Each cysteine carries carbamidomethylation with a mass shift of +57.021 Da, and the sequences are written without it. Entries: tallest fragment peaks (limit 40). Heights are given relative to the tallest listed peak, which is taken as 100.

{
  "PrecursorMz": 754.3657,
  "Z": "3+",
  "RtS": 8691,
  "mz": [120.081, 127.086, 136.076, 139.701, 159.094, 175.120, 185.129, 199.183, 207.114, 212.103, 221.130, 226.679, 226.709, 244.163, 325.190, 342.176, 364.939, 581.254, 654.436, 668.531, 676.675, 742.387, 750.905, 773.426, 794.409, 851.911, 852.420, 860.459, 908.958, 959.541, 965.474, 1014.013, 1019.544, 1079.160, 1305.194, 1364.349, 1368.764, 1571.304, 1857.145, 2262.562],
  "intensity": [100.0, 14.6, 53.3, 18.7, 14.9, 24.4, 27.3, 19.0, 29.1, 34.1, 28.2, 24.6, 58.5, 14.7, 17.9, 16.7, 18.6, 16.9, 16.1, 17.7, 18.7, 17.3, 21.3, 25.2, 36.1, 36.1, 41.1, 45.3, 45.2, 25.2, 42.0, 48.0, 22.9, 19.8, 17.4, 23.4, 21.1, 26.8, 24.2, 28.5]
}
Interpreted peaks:
175.12  y1
773.43  y8
860.46  y9
851.91  y16++
965.47  y18++
207.11  a2
325.19  int(PNL)
120.08  F immonium
136.08  Y immonium
159.09  W immonium
852.42  y16++ isotope
Call: FSPNLDSYGWLVSGGQSGLVR with a sodium ion in place of a proton (+21.982 Da); the site is not settled
Confidence: low
Observed mass: 2260.075 Da

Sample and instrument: The sample originates from Homo sapiens. The sample: strain: HEK293T; material: nuclear extract; extract: pull-down with biotinylated G4-containing core promoter DNA; treatment: TMPyP4; dose: 20 µM. Proteins were digested with trypsin. Recorded with HCD fragmentation (instrument: Orbitrap Exploris 480).